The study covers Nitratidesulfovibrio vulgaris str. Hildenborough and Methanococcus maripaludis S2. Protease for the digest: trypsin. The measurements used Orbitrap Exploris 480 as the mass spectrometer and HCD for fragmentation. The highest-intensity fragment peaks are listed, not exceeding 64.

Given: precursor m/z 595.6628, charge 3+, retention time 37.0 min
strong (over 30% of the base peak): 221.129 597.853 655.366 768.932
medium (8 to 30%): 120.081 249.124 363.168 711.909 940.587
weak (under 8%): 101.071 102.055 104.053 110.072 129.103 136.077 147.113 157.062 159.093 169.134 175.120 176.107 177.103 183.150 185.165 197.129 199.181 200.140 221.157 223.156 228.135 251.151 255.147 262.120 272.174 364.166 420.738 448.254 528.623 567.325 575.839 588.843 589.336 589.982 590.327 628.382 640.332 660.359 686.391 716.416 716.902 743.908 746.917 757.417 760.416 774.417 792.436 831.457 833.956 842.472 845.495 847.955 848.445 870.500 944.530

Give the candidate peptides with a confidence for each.
TFNIDPARIEAAITPR, very high

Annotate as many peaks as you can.
102.055 (imm. E) | 120.081 (imm. F) | 175.120 (y1) | 200.140 (NI-CO internal) | 221.129 (a2) | 228.135 (NI internal) | 249.124 (b2) | 255.147 (y2-NH3) | 262.120 (FN internal) | 272.174 (y2) | 363.168 (b3) | 567.325 (PARIE internal) | 588.843 (y11-H2O^2+) | 589.336 (y11-NH3^2+) | 589.982 (precursor-NH3^3+) | 597.853 (y11^2+) | 628.382 (y6) | 655.366 (y12^2+) | 711.909 (y13^2+) | 757.417 (y7) | 760.416 (y14-NH3^2+) | 768.932 (y14^2+) | 833.956 (y15-NH3^2+) | 842.472 (y15^2+) | 870.500 (y8)

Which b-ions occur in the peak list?
b2 and b3.

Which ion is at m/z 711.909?
Peak m/z 711.909 -> y13^2+: the last 13 residues (IDPARIEAAITPR), charge 2+.

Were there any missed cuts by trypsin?
1, after R8.

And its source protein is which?
Aminotransferase, DegT/DnrJ/EryC1/StrS family (DVU_3010, Q726U6, Nitratidesulfovibrio vulgaris), residues 111 to 126.